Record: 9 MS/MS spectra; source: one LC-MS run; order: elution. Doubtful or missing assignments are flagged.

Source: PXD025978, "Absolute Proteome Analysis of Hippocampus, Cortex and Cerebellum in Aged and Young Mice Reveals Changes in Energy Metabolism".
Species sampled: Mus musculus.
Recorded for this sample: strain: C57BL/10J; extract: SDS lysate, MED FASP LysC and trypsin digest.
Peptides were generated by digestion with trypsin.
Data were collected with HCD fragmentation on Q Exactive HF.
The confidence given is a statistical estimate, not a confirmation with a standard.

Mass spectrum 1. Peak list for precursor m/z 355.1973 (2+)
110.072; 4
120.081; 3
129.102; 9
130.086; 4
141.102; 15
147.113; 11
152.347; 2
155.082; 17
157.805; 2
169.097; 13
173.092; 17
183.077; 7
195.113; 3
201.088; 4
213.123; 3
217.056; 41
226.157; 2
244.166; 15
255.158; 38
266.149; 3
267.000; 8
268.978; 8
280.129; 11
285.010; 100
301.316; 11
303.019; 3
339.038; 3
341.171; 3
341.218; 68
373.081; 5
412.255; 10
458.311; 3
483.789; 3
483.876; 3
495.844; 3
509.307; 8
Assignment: EAPAPPK
P(correct): 0.99
Modified residues: none
Matched peaks:
110.072; 4 "none"
120.081; 3 "none"
129.102; 9 "y1-H2O"
130.086; 4 "y1-NH3"
141.102; 15 "int(AP-CO)"
147.113; 11 "y1"
152.347; 2 "none"
155.082; 17 "none"
157.805; 2 "none"
169.097; 13 "int(AP)"
173.092; 17 "a2"
183.077; 7 "b2-H2O"
195.113; 3 "int(PP)"
201.088; 4 "b2"
213.123; 3 "none"
217.056; 41 "none"
226.157; 2 "y2-H2O"
244.166; 15 "y2"
255.158; 38 "y5^2"
266.149; 3 "int(PAP)"
267.000; 8 "none"
268.978; 8 "none"
280.129; 11 "b3-H2O"
285.010; 100 "none"
301.316; 11 "none"
303.019; 3 "none"
339.038; 3 "none"
341.171; 3 "none"
341.218; 68 "y3"
373.081; 5 "none"
412.255; 10 "y4"
458.311; 3 "none"
483.789; 3 "none"
483.876; 3 "none"
495.844; 3 "none"
509.307; 8 "y5"

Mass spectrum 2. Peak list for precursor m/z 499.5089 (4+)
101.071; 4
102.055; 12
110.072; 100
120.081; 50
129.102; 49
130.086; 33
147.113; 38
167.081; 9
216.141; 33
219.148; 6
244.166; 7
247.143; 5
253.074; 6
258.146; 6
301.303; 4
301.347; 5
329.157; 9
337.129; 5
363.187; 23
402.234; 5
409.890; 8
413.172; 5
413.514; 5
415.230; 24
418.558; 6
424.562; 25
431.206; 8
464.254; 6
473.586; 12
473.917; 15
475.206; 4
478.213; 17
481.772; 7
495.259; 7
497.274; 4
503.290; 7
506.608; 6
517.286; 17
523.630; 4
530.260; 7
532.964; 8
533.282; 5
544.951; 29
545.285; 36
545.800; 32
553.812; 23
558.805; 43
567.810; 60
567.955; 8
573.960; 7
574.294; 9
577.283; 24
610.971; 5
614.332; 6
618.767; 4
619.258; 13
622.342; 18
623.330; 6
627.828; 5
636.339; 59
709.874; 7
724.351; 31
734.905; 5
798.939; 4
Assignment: GRDVHRAGIATHFVDSEK
P(correct): 0.99
Modified residues: none
Matched peaks:
101.071; 4 "none"
102.055; 12 "imm E"
110.072; 100 "imm H"
120.081; 50 "imm F"
129.102; 49 "y1-H2O"
130.086; 33 "y1-NH3"
147.113; 38 "y1"
167.081; 9 "none"
216.141; 33 "none"
219.148; 6 "int(FV-CO)"
244.166; 7 "none"
247.143; 5 "int(FV)"
253.074; 6 "none"
258.146; 6 "y2-H2O"
301.303; 4 "none"
301.347; 5 "none"
329.157; 9 "b3"
337.129; 5 "none"
363.187; 23 "y3"
402.234; 5 "none"
409.890; 8 "none"
413.172; 5 "none"
413.514; 5 "none"
415.230; 24 "none"
418.558; 6 "none"
424.562; 25 "b12^3"
431.206; 8 "y7^2"
464.254; 6 "none"
473.586; 12 "b13^3"
473.917; 15 "b13^3 M+1"
475.206; 4 "none"
478.213; 17 "y4"
481.772; 7 "b9^2"
495.259; 7 "none"
497.274; 4 "none"
503.290; 7 "none"
506.608; 6 "b14^3"
517.286; 17 "b10^2"
523.630; 4 "none"
530.260; 7 "none"
532.964; 8 "none"
533.282; 5 "none"
544.951; 29 "b15^3"
545.285; 36 "b15^3 M+1"
545.800; 32 "none"
553.812; 23 "none"
558.805; 43 "b11-H2O^2"
567.810; 60 "b11^2"
567.955; 8 "none"
573.960; 7 "b16^3"
574.294; 9 "b16^3 M+1"
577.283; 24 "y5"
610.971; 5 "none"
614.332; 6 "none"
618.767; 4 "none"
619.258; 13 "none"
622.342; 18 "none"
623.330; 6 "none"
627.828; 5 "b12-NH3^2"
636.339; 59 "b12^2"
709.874; 7 "b13^2"
724.351; 31 "y6"
734.905; 5 "none"
798.939; 4 "none"

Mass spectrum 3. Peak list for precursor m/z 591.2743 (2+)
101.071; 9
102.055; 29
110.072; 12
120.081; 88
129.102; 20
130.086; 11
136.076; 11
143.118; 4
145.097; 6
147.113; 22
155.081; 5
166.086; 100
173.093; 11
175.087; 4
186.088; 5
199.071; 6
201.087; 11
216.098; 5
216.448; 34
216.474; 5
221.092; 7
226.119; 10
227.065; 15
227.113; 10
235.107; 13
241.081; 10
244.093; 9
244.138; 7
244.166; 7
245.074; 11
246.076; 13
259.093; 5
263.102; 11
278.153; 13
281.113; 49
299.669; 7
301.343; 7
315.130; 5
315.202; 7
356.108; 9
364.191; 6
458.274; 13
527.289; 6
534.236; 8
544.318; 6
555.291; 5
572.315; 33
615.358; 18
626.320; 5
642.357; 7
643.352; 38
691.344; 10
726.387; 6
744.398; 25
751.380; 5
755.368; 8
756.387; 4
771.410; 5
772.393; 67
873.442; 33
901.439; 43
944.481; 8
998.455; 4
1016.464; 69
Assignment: SRTLNAEEDF
P(correct): 0.99
Modified residues: none
Matched peaks:
101.071; 9 "none"
102.055; 29 "imm E"
110.072; 12 "none"
120.081; 88 "imm F"
129.102; 20 "none"
130.086; 11 "none"
136.076; 11 "none"
143.118; 4 "none"
145.097; 6 "none"
147.113; 22 "none"
155.081; 5 "none"
166.086; 100 "y1"
173.093; 11 "int(AE-CO)"
175.087; 4 "none"
186.088; 5 "int(NA)"
199.071; 6 "none"
201.087; 11 "int(AE)"
216.098; 5 "none"
216.448; 34 "none"
216.474; 5 "none"
221.092; 7 "none"
226.119; 10 "none"
227.065; 15 "int(ED-H2O)"
227.113; 10 "b2-NH3"
235.107; 13 "none"
241.081; 10 "int(EE-H2O)"
244.093; 9 "none"
244.138; 7 "b2"
244.166; 7 "none"
245.074; 11 "int(ED)"
246.076; 13 "none"
259.093; 5 "int(EE)"
263.102; 11 "y2-H2O"
278.153; 13 "none"
281.113; 49 "y2"
299.669; 7 "none"
301.343; 7 "none"
315.130; 5 "int(NAE)"
315.202; 7 "none"
356.108; 9 "none"
364.191; 6 "none"
458.274; 13 "b4"
527.289; 6 "none"
534.236; 8 "none"
544.318; 6 "a5"
555.291; 5 "b5-NH3"
572.315; 33 "b5"
615.358; 18 "a6"
626.320; 5 "b6-NH3"
642.357; 7 "none"
643.352; 38 "b6"
691.344; 10 "none"
726.387; 6 "none"
744.398; 25 "a7"
751.380; 5 "none"
755.368; 8 "b7-NH3"
756.387; 4 "none"
771.410; 5 "none"
772.393; 67 "b7"
873.442; 33 "a8"
901.439; 43 "b8"
944.481; 8 "none"
998.455; 4 "b9-H2O"
1016.464; 69 "b9"

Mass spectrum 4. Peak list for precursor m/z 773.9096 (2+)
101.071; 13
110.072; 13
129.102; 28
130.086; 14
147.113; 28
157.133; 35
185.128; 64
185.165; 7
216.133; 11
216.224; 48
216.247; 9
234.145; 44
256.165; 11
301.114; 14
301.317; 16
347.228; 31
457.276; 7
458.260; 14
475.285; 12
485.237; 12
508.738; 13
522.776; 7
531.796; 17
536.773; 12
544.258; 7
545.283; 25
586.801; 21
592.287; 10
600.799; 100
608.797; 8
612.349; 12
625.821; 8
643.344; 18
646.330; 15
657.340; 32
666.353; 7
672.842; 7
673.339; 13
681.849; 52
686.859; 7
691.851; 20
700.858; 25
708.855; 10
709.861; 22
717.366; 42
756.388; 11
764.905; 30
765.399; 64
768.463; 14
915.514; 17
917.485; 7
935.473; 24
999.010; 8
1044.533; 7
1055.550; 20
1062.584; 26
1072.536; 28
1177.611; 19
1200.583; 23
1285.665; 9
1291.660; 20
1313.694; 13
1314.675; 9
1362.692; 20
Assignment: LAANDFFRHQLSK
P(correct): 0.95
Modified residues: none
Matched peaks:
101.071; 13 "imm Q"
110.072; 13 "imm H"
129.102; 28 "y1-H2O"
130.086; 14 "y1-NH3"
147.113; 28 "y1"
157.133; 35 "a2"
185.128; 64 "b2"
185.165; 7 "none"
216.133; 11 "y2-H2O"
216.224; 48 "none"
216.247; 9 "none"
234.145; 44 "y2"
256.165; 11 "b3"
301.114; 14 "int(AND)"
301.317; 16 "none"
347.228; 31 "y3"
457.276; 7 "y4-H2O"
458.260; 14 "y7^2"
475.285; 12 "y4"
485.237; 12 "b5"
508.738; 13 "none"
522.776; 7 "none"
531.796; 17 "y8^2"
536.773; 12 "b9^2"
544.258; 7 "none"
545.283; 25 "none"
586.801; 21 "none"
592.287; 10 "b10-NH3^2"
600.799; 100 "b10^2"
608.797; 8 "none"
612.349; 12 "y5"
625.821; 8 "none"
643.344; 18 "none"
646.330; 15 "y10^2"
657.340; 32 "b11^2"
666.353; 7 "none"
672.842; 7 "y11-H2O^2"
673.339; 13 "y11-NH3^2"
681.849; 52 "y11^2"
686.859; 7 "none"
691.851; 20 "b12-H2O^2"
700.858; 25 "b12^2"
708.855; 10 "y12-NH3^2"
709.861; 22 "none"
717.366; 42 "y12^2"
756.388; 11 "none"
764.905; 30 "precursor-H2O^2"
765.399; 64 "precursor-NH3^2"
768.463; 14 "none"
915.514; 17 "y7"
917.485; 7 "none"
935.473; 24 "b8"
999.010; 8 "none"
1044.533; 7 "a9"
1055.550; 20 "none"
1062.584; 26 "y8"
1072.536; 28 "b9"
1177.611; 19 "y9"
1200.583; 23 "b10"
1285.665; 9 "none"
1291.660; 20 "y10"
1313.694; 13 "none"
1314.675; 9 "none"
1362.692; 20 "y11"

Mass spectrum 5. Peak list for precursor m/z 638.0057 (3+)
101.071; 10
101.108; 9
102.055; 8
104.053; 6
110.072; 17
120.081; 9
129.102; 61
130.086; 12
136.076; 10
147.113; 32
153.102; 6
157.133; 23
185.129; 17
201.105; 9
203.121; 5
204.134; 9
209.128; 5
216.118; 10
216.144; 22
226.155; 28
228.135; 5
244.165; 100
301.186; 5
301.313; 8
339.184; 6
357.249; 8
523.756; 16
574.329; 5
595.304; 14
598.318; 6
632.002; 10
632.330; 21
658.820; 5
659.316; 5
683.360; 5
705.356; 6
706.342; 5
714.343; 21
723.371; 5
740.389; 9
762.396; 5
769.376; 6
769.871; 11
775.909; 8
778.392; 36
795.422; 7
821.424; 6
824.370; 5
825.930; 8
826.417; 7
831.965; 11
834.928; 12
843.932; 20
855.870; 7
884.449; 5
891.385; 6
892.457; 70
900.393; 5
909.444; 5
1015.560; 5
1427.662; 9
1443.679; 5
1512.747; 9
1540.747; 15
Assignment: KPMSSYLRFSTEQLPK
P(correct): 0.90
Modified residues: none
Matched peaks:
101.071; 10 "imm Q"
101.108; 9 "a1"
102.055; 8 "imm E"
104.053; 6 "imm M"
110.072; 17 "none"
120.081; 9 "imm F"
129.102; 61 "y1-H2O"
130.086; 12 "y1-NH3"
136.076; 10 "imm Y"
147.113; 32 "y1"
153.102; 6 "none"
157.133; 23 "none"
185.129; 17 "none"
201.105; 9 "none"
203.121; 5 "none"
204.134; 9 "none"
209.128; 5 "b2-NH3"
216.118; 10 "none"
216.144; 22 "none"
226.155; 28 "b2"
228.135; 5 "none"
244.165; 100 "y2"
301.186; 5 "none"
301.313; 8 "none"
339.184; 6 "b3-H2O"
357.249; 8 "y3"
523.756; 16 "none"
574.329; 5 "none"
595.304; 14 "y15^3"
598.318; 6 "none"
632.002; 10 "precursor-H2O^3"
632.330; 21 "precursor-NH3^3"
658.820; 5 "none"
659.316; 5 "none"
683.360; 5 "none"
705.356; 6 "none"
706.342; 5 "none"
714.343; 21 "none"
723.371; 5 "none"
740.389; 9 "none"
762.396; 5 "none"
769.376; 6 "b13-H2O^2"
769.871; 11 "b13-NH3^2"
775.909; 8 "none"
778.392; 36 "none"
795.422; 7 "none"
821.424; 6 "none"
824.370; 5 "none"
825.930; 8 "none"
826.417; 7 "b14-NH3^2"
831.965; 11 "none"
834.928; 12 "b14^2"
843.932; 20 "y14^2"
855.870; 7 "none"
884.449; 5 "none"
891.385; 6 "none"
892.457; 70 "y15^2"
900.393; 5 "none"
909.444; 5 "none"
1015.560; 5 "none"
1427.662; 9 "none"
1443.679; 5 "none"
1512.747; 9 "none"
1540.747; 15 "none"

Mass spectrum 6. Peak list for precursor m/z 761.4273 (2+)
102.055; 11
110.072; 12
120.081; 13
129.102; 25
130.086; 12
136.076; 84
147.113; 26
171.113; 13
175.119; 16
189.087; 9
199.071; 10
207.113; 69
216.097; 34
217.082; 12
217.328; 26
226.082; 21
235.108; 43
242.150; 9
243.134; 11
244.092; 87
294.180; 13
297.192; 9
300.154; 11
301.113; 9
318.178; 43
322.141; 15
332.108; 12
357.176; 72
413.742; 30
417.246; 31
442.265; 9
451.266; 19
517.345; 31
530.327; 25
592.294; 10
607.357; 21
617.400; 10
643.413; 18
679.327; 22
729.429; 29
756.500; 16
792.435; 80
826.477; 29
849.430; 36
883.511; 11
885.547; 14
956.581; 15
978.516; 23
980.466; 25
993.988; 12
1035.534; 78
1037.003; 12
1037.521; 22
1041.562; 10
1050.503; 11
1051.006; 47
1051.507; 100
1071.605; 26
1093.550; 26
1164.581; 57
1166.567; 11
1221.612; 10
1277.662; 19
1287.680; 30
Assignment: GPGLNSIHEPLLFK
P(correct): 0.90
Modified residues: none
Matched peaks:
102.055; 11 "imm E"
110.072; 12 "imm H"
120.081; 13 "imm F"
129.102; 25 "y1-H2O"
130.086; 12 "y1-NH3"
136.076; 84 "none"
147.113; 26 "y1"
171.113; 13 "none"
175.119; 16 "none"
189.087; 9 "none"
199.071; 10 "none"
207.113; 69 "none"
216.097; 34 "none"
217.082; 12 "none"
217.328; 26 "none"
226.082; 21 "none"
235.108; 43 "none"
242.150; 9 "none"
243.134; 11 "none"
244.092; 87 "none"
294.180; 13 "y2"
297.192; 9 "none"
300.154; 11 "none"
301.113; 9 "none"
318.178; 43 "none"
322.141; 15 "none"
332.108; 12 "none"
357.176; 72 "none"
413.742; 30 "none"
417.246; 31 "none"
442.265; 9 "none"
451.266; 19 "none"
517.345; 31 "none"
530.327; 25 "none"
592.294; 10 "none"
607.357; 21 "none"
617.400; 10 "y5"
643.413; 18 "none"
679.327; 22 "none"
729.429; 29 "y6-NH3"
756.500; 16 "none"
792.435; 80 "none"
826.477; 29 "none"
849.430; 36 "none"
883.511; 11 "y7"
885.547; 14 "none"
956.581; 15 "none"
978.516; 23 "none"
980.466; 25 "none"
993.988; 12 "none"
1035.534; 78 "none"
1037.003; 12 "none"
1037.521; 22 "none"
1041.562; 10 "none"
1050.503; 11 "none"
1051.006; 47 "none"
1051.507; 100 "none"
1071.605; 26 "none"
1093.550; 26 "none"
1164.581; 57 "none"
1166.567; 11 "none"
1221.612; 10 "none"
1277.662; 19 "none"
1287.680; 30 "none"
Further peaks fit a co-eluting peptide: ADIGIAMGISGSDVSK (2+), giving b3 = 300.154, b4 = 357.176, y6 = 592.294, y7 = 679.327, y9 = 849.430, y10 = 980.466, y11 = 1051.507, y13 = 1221.612

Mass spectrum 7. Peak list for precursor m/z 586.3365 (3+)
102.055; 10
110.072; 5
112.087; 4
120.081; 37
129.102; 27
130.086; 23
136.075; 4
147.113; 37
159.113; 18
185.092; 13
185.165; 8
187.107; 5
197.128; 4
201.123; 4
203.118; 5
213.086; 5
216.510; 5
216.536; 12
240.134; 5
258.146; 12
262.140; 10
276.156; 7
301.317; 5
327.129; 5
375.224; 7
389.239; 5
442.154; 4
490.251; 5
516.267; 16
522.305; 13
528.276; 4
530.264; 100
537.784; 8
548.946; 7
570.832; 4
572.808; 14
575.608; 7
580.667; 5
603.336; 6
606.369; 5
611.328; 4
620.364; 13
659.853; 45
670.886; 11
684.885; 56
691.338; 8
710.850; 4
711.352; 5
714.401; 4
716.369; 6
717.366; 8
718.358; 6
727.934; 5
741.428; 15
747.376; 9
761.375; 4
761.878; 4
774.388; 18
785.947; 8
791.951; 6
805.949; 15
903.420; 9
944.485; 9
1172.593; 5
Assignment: RVERLELFPVELEK
P(correct): 0.90
Modified residues: none
Matched peaks:
102.055; 10 "imm E"
110.072; 5 "none"
112.087; 4 "imm R-NH3"
120.081; 37 "b2-NH3^2"
129.102; 27 "y1-H2O"
130.086; 23 "y1-NH3"
136.075; 4 "none"
147.113; 37 "y1"
159.113; 18 "none"
185.092; 13 "none"
185.165; 8 "none"
187.107; 5 "none"
197.128; 4 "none"
201.123; 4 "none"
203.118; 5 "none"
213.086; 5 "none"
216.510; 5 "none"
216.536; 12 "none"
240.134; 5 "none"
258.146; 12 "y2-H2O"
262.140; 10 "none"
276.156; 7 "y2"
301.317; 5 "none"
327.129; 5 "none"
375.224; 7 "none"
389.239; 5 "y3"
442.154; 4 "none"
490.251; 5 "none"
516.267; 16 "none"
522.305; 13 "b8^2"
528.276; 4 "int(ERLE)"
530.264; 100 "none"
537.784; 8 "none"
548.946; 7 "none"
570.832; 4 "b9^2"
572.808; 14 "none"
575.608; 7 "none"
580.667; 5 "precursor-NH3^3"
603.336; 6 "none"
606.369; 5 "none"
611.328; 4 "none"
620.364; 13 "b10^2"
659.853; 45 "none"
670.886; 11 "none"
684.885; 56 "b11^2"
691.338; 8 "none"
710.850; 4 "none"
711.352; 5 "none"
714.401; 4 "y6"
716.369; 6 "none"
717.366; 8 "none"
718.358; 6 "none"
727.934; 5 "none"
741.428; 15 "b12^2"
747.376; 9 "none"
761.375; 4 "none"
761.878; 4 "none"
774.388; 18 "none"
785.947; 8 "none"
791.951; 6 "y13-H2O^2"
805.949; 15 "b13^2"
903.420; 9 "none"
944.485; 9 "none"
1172.593; 5 "none"

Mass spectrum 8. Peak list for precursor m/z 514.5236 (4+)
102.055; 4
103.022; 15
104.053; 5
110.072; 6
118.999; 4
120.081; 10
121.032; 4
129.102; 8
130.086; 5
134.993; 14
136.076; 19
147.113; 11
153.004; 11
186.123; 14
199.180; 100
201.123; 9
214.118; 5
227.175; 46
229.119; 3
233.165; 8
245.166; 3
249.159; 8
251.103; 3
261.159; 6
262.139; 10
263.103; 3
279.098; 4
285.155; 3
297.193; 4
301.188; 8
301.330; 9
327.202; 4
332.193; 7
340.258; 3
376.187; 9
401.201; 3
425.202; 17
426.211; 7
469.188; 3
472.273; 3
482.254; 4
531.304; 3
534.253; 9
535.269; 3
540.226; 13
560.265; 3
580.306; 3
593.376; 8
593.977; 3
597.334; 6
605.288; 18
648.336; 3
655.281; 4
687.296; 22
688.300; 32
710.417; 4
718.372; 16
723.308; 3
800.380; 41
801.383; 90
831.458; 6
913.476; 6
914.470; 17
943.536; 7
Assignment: LYDLNHNEIGELIRMPK
P(correct): 0.60
Matched peaks:
102.055; 4 "imm E"
103.022; 15 "none"
104.053; 5 "imm M"
110.072; 6 "imm H"
118.999; 4 "none"
120.081; 10 "none"
121.032; 4 "none"
129.102; 8 "y1-H2O"
130.086; 5 "y1-NH3"
134.993; 14 "none"
136.076; 19 "imm Y"
147.113; 11 "y1"
153.004; 11 "none"
186.123; 14 "none"
199.180; 100 "none"
201.123; 9 "none"
214.118; 5 "none"
227.175; 46 "none"
229.119; 3 "none"
233.165; 8 "none"
245.166; 3 "none"
249.159; 8 "a2"
251.103; 3 "none"
261.159; 6 "none"
262.139; 10 "none"
263.103; 3 "none"
279.098; 4 "none"
285.155; 3 "none"
297.193; 4 "none"
301.188; 8 "none"
301.330; 9 "none"
327.202; 4 "none"
332.193; 7 "none"
340.258; 3 "none"
376.187; 9 "none"
401.201; 3 "none"
425.202; 17 "none"
426.211; 7 "none"
469.188; 3 "none"
472.273; 3 "y8^2"
482.254; 4 "none"
531.304; 3 "y4"
534.253; 9 "none"
535.269; 3 "none"
540.226; 13 "none"
560.265; 3 "none"
580.306; 3 "none"
593.376; 8 "none"
593.977; 3 "none"
597.334; 6 "none"
605.288; 18 "none"
648.336; 3 "none"
655.281; 4 "none"
687.296; 22 "none"
688.300; 32 "none"
710.417; 4 "none"
718.372; 16 "none"
723.308; 3 "none"
800.380; 41 "none"
801.383; 90 "none"
831.458; 6 "none"
913.476; 6 "none"
914.470; 17 "none"
943.536; 7 "y8"
Further peaks fit a co-eluting peptide: LLLFDYDK (2+), giving b2 = 227.175, y2 = 262.139, b3 = 340.258, y3 = 425.202, y4 = 540.226, y5 = 687.296, y6 = 800.380

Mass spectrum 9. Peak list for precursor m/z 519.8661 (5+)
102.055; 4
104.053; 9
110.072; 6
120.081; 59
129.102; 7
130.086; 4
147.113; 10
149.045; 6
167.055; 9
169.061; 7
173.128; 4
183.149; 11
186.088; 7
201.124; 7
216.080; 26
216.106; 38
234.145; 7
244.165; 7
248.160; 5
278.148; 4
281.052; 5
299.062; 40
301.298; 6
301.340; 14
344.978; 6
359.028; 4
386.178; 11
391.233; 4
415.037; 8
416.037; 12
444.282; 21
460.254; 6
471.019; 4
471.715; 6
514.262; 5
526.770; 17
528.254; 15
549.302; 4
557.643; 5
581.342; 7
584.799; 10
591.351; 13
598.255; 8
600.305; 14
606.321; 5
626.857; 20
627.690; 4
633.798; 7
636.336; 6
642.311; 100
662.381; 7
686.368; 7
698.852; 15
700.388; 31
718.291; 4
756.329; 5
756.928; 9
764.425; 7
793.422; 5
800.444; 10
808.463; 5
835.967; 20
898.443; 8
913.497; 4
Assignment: NRDPDGRMLLDIFDENLHPLSK
P(correct): 0.99
Modified residues: none
Matched peaks:
102.055; 4 "imm E"
104.053; 9 "imm M"
110.072; 6 "imm H"
120.081; 59 "imm F"
129.102; 7 "y1-H2O"
130.086; 4 "y1-NH3"
147.113; 10 "y1"
149.045; 6 "none"
167.055; 9 "none"
169.061; 7 "none"
173.128; 4 "int(LS-CO)"
183.149; 11 "none"
186.088; 7 "none"
201.124; 7 "int(LS)"
216.080; 26 "none"
216.106; 38 "none"
234.145; 7 "y2"
244.165; 7 "none"
248.160; 5 "none"
278.148; 4 "none"
281.052; 5 "none"
299.062; 40 "none"
301.298; 6 "none"
301.340; 14 "none"
344.978; 6 "none"
359.028; 4 "none"
386.178; 11 "b3"
391.233; 4 "none"
415.037; 8 "none"
416.037; 12 "none"
444.282; 21 "y4"
460.254; 6 "y8-H2O^2"
471.019; 4 "none"
471.715; 6 "b8^2"
514.262; 5 "y13^3"
526.770; 17 "y9^2"
528.254; 15 "b9^2"
549.302; 4 "none"
557.643; 5 "none"
581.342; 7 "y5"
584.799; 10 "b10^2"
591.351; 13 "none"
598.255; 8 "b5"
600.305; 14 "y10^2"
606.321; 5 "none"
626.857; 20 "none"
627.690; 4 "none"
633.798; 7 "b11-NH3^2"
636.336; 6 "none"
642.311; 100 "b11^2"
662.381; 7 "none"
686.368; 7 "none"
698.852; 15 "b12^2"
700.388; 31 "none"
718.291; 4 "none"
756.329; 5 "none"
756.928; 9 "none"
764.425; 7 "none"
793.422; 5 "none"
800.444; 10 "none"
808.463; 5 "y7"
835.967; 20 "none"
898.443; 8 "none"
913.497; 4 "none"
Further peaks fit a co-eluting peptide: IHLAVTEMASLFPK (3+), giving y2 = 244.165, y3 = 391.233, y5 = 591.351, b7 = 764.425, y7 = 793.422